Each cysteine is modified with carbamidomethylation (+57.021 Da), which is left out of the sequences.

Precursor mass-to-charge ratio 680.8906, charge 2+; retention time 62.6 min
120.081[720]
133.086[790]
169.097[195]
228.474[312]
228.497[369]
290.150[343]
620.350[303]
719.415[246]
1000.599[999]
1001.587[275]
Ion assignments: 120.081 (immonium F), 169.097 (internal-AP), 290.150 (b3), 620.350 (y6), 719.415 (y7), 1000.599 (y10)
Top hit: AAFAPAIVGAGFLR
Chance of being right: 90%
PTMs: none; Elemental formula: C65H101N17O15; Monoisotopic mass: 1359.7663 Da; Bond coverage: 4 of 13; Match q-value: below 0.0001; Organism: Caulobacter vibrioides; Stretches of unproven order: A1-F3, P5-I7, G9-R14

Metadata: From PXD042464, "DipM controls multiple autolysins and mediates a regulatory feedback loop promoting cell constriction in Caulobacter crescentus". Sample source (organism): Caulobacter vibrioides. Sample details: strain: NA1000 derivative; material: cells; extract: anti-FLAG co-immunoprecipitation after formaldehyde crosslinking. Protease for the digest: trypsin. Instrument: Q Exactive Plus; fragmentation: HCD.